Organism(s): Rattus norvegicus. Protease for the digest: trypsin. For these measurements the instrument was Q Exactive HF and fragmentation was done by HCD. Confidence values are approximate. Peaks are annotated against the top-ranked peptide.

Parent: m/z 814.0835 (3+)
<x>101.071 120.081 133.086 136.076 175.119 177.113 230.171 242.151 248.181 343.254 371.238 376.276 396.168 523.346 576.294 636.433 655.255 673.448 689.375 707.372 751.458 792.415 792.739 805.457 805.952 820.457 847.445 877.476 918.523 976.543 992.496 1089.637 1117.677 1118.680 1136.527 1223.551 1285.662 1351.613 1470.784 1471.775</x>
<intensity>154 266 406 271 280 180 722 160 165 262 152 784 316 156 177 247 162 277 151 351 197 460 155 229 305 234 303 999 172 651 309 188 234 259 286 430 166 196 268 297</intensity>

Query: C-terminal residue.
R, that is, arginine.

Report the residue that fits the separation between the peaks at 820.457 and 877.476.
That is a gap of 57.019, so it matches glycine (G) (residue mass 57.021).

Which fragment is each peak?
175.119 y1 +R, 576.294 y4 +THY, 689.375 y5 +L, 847.445 y7 +SA, 1136.527 y9 +C(cam)E, 1223.551 y10 +S, 1351.613 y11 +Q, 707.372 b4, 820.457 b5 +I, 877.476 b6 +G, 976.543 b7 +V, 1089.637 b8 +L, 242.151 internal AGI, 101.071 imm Q, 136.076 imm Y, 230.171 tag ion

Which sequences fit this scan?
(tmt)-YWAGIGVLQSC(cam)ESALTHYR (99%)

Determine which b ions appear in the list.
b4, b5, b6, b7 and b8.

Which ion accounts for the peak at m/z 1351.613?
m/z 1351.613, ion y11, the last 11 residues (QSCESALTHYR), charge 1+.

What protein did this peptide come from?
Protein sel-1 homolog 1 (Sel1l, Q80Z70), residues 301 to 319; number of other genes with the same peptide: 1.

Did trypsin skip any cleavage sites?
Missed cleavages: none.